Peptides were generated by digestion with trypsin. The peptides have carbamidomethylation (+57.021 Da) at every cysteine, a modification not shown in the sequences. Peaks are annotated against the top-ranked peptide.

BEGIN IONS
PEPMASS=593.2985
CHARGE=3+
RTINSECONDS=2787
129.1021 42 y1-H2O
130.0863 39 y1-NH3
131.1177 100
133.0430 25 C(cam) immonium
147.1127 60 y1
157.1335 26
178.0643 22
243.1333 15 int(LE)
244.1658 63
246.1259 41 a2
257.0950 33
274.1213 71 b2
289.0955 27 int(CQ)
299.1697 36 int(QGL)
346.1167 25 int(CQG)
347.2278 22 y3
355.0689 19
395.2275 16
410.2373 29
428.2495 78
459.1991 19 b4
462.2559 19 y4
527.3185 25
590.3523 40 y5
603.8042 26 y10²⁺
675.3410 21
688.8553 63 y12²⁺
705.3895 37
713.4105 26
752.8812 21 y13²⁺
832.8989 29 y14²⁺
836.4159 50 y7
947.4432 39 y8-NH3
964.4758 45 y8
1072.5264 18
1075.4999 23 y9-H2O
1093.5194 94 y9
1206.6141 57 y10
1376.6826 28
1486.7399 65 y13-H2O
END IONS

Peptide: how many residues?
Residue count: 15.

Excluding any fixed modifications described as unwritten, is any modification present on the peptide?
No.

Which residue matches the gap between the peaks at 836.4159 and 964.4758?
The gap equals 128.0599 and corresponds to glutamine (Q), which has a residue mass of 128.0586.

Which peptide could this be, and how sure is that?
LCQGLLEQMDKDSIK [0.99]

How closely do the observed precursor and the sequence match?
The deviation from the calculated m/z of 593.2989 is -0.8 ppm.